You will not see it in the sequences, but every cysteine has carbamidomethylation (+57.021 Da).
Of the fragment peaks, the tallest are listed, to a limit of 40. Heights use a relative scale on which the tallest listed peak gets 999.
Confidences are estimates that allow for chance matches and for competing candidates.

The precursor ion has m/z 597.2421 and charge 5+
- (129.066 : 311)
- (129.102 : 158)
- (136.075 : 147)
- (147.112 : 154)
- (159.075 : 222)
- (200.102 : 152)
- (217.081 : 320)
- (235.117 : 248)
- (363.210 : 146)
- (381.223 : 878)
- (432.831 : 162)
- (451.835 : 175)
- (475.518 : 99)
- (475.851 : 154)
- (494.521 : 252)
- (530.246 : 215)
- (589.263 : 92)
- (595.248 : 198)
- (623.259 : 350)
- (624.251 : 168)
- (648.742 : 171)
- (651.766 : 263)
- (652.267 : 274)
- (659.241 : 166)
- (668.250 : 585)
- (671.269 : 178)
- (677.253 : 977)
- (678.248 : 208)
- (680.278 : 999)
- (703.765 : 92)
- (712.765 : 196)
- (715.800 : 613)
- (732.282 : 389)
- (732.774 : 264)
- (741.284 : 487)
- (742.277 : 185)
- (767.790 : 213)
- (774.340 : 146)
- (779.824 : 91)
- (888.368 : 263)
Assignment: TDN[Deamidated]AGDQHGGGGGGGGGAGAAGGGGGGENYDDPHK (0.60); else TDNAGDQ[Deamidated]HGGGGGGGGGAGAAGGGGGGENYDDPHK (0.30)
Too few site-determining ions to place the modification firmly.
Protein match: Heterogeneous nuclear ribonucleoprotein L (HNRNPL, P14866); Protein positions: 63-97; Taxon: Homo sapiens; Precursor neutral mass: 2981.174 Da
Peak annotations under the best match:
147.112: y(1) +K
381.223: y(3) +PH
774.340: y(6) +YDD
888.368: y(7) +N
623.259: y(12)^2+
651.766: y(13)^2+ +G
680.278: y(14)^2+ +G
715.800: y(15)^2+ +A
779.824: y(17)^2+ +GA
217.081: b(2) +TD
648.742: b(16)^2+
677.253: b(17)^2+ +G
712.765: b(18)^2+ +A
741.284: b(19)^2+ +G
129.102: y(1)-H2O
363.210: y(3)-H2O
671.269: y(14)-H2O^2+
668.250: b(17)-H2O^2+
703.765: b(18)-H2O^2+
732.282: b(19)-H2O^2+
732.774: b(19)-NH3^2+
767.790: b(20)-H2O^2+
129.066: AG internal
200.102: AGA internal
235.117: PH internal
136.075: Imm-Y
652.267: y(13)^2+ isotope

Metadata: The sample was obtained from Homo sapiens. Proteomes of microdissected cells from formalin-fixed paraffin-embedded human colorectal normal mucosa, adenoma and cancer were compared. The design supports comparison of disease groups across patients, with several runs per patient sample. Experimental condition: material: colorectal tissue, microdissected cells (FFPE); clinical group: adenoma. Enzyme: trypsin. How were the ions fragmented? By HCD.